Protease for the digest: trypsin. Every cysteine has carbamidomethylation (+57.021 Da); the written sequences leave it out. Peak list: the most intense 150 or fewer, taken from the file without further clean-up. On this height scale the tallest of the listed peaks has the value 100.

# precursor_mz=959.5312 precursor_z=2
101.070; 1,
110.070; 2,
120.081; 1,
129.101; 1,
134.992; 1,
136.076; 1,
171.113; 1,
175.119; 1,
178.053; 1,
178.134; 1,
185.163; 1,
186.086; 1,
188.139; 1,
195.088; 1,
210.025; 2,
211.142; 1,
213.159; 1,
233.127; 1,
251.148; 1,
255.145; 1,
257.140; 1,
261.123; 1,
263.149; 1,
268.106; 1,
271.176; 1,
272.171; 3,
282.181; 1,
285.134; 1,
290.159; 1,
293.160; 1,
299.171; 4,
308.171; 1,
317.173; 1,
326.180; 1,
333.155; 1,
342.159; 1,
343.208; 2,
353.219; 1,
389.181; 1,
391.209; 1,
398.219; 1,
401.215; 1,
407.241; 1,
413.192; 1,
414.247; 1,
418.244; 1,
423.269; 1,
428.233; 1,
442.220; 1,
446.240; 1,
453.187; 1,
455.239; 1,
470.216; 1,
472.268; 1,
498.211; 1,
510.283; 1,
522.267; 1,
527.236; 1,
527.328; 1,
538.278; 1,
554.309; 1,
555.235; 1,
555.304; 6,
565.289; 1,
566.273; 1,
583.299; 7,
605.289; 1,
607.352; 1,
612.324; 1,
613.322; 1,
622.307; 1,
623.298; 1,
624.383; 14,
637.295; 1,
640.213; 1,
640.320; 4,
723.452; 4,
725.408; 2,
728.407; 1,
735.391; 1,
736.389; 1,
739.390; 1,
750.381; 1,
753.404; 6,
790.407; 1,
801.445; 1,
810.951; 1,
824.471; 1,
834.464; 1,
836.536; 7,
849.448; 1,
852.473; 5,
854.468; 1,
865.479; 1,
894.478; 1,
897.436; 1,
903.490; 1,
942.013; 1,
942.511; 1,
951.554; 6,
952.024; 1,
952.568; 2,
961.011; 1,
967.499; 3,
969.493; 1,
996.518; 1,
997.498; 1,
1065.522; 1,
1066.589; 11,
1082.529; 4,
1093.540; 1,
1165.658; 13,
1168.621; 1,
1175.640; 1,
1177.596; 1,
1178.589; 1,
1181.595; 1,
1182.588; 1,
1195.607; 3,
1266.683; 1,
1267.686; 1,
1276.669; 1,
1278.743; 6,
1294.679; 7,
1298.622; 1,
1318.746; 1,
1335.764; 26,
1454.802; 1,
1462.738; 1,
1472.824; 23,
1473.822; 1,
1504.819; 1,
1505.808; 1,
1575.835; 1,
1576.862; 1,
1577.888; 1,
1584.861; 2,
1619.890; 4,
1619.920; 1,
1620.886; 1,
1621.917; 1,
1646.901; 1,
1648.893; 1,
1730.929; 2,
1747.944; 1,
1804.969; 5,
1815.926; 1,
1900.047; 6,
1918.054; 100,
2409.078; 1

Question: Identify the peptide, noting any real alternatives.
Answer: IGQFHGLVDDIVPLAAPR (confident)

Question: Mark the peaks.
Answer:
mz,ion
101.07,imm(Q)
110.07,imm(H)
120.08,imm(F)
171.11,b(2)
175.12,y(1)
185.16,LV-CO internal
186.09,GQ internal
195.09,HG internal
211.14,PL internal
213.16,LV internal
255.15,y(2)-NH3
257.14,FH-CO internal
271.18,a(3)
272.17,y(2)
282.18,PLA internal
285.13,FH internal
299.17,b(3)
308.17,HGL internal
326.18,y(3)-NH3
333.16,GQF internal
342.16,FHG internal
343.21,y(3)
353.22,PLAA internal
407.24,HGLV internal
413.19,QFH internal
414.25,y(4)
418.24,a(4)
428.23,b(4)-H2O
446.24,b(4)
455.24,FHGL internal
470.22,GQFH internal
527.33,y(5)
555.30,a(5)
565.29,b(5)-H2O
566.27,b(5)-NH3
583.30,b(5)
607.35,y(6)-NH3
612.32,a(6)
613.32,a(6) isotope
622.31,b(6)-H2O
623.30,b(6)-NH3
624.38,y(6)
640.32,b(6)
723.45,y(7)
725.41,a(7)
728.41,y(14)-NH3^2+
735.39,b(7)-H2O
753.40,b(7)
801.45,y(15)-H2O^2+
834.46,b(8)-H2O
836.54,y(8)
852.47,b(8)
865.48,y(16)-H2O^2+
894.48,y(17)-NH3^2+
951.55,y(9)
967.50,b(9)
1066.59,y(10)
1082.53,b(10)
1165.66,y(11)
1177.60,b(11)-H2O
1178.59,b(11)-NH3
1195.61,b(11)
1266.68,a(12)
1267.69,a(12) isotope
1276.67,b(12)-H2O
1278.74,y(12)
1294.68,b(12)
1318.75,y(13)-NH3
1335.76,y(13)
1454.80,y(14)-H2O
1472.82,y(14)
1473.82,y(14) isotope
1504.82,b(14)
1619.89,y(15)
1620.89,y(15) isotope
1646.90,b(16)
1730.93,y(16)-NH3
1747.94,y(16)
1804.97,y(17)
1918.05,precursor

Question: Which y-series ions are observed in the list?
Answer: y1, y2, y3, y4, y5, y6, y7, y8, y9, y10, y11, y12, y13, y14, y15, y16 and y17.

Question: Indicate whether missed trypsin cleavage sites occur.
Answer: The peptide contains none.

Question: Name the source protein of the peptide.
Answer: Phosphoribosyltransferase (ACA1_162000, L8GYJ4), residues 123 to 140.